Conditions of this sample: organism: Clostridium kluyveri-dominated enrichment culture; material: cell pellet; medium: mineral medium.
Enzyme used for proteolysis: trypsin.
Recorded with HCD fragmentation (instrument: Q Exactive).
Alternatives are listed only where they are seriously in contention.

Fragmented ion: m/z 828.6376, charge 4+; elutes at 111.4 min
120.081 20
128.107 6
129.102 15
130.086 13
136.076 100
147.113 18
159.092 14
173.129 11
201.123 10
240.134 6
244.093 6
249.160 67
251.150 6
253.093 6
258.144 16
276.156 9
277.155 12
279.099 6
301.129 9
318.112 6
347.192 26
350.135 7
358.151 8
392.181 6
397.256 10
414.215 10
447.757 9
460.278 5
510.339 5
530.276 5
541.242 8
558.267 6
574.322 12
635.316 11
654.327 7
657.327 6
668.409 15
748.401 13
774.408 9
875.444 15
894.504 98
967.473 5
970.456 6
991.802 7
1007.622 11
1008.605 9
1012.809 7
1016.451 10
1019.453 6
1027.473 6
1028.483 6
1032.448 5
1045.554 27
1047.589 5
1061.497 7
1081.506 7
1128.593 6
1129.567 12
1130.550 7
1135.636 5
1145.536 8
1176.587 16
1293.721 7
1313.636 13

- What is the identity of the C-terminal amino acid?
  Lysine (K)

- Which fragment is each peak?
  * 147.113 = y1
* 276.156 = y2
* 347.192 = y3
* 460.278 = y4
* 574.322 = y5
* 774.408 = y7
* 875.444 = y8
* 1045.554 = y10
* 1176.587 = y11
* 1313.636 = y12
* 657.327 = y12^2
* 1027.473 = y18^2
* 277.155 = b2
* 392.181 = b3
* 1032.448 = b9
* 1145.536 = b10
* 1012.809 = b27^3
* 129.102 = y1-18
* 130.086 = y1-17
* 258.144 = y2-18
* 249.160 = a2
* 244.093 = internal EN
* 251.150 = internal LH
* 253.093 = internal HD
* 279.099 = internal YD
* 301.129 = internal YH
* 350.135 = internal YDA
* 120.081 = Imm-F
* 136.076 = Imm-Y

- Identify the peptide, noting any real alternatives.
  #1 IYDAM(+15.99)LHDGLIDSFNNYHMGITAENIAEK (confidence 99%)

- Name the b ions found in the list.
  b2, b3, b9, b10 and b27.